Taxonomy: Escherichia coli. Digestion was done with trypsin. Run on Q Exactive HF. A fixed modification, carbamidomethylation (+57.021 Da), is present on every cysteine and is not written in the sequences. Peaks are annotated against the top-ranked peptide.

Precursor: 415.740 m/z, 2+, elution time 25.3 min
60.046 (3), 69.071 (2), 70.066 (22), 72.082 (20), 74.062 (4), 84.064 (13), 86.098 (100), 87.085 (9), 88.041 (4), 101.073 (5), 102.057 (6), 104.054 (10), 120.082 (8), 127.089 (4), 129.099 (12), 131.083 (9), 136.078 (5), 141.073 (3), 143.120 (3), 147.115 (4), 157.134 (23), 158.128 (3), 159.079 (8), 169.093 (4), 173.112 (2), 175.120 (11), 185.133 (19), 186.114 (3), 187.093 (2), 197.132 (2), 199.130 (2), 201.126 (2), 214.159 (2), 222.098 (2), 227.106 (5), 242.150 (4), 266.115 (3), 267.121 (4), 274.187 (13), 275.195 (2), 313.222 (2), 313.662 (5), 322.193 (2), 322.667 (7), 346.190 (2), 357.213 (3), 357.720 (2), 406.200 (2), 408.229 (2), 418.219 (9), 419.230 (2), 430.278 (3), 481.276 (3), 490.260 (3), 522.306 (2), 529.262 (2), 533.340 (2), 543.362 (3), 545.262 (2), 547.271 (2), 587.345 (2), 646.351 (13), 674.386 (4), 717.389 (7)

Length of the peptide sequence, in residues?
Residue count: 8.

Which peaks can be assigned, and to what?
y(1) (175.120); y(2) (274.187); y(4) (490.260); y(6) (646.351); y(7) (717.389); b(3) (242.150); a(2) (157.134); immonium V (72.082); immonium L/I (86.098)

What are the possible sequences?
IAGVTDVR [99%]

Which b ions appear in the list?
b3.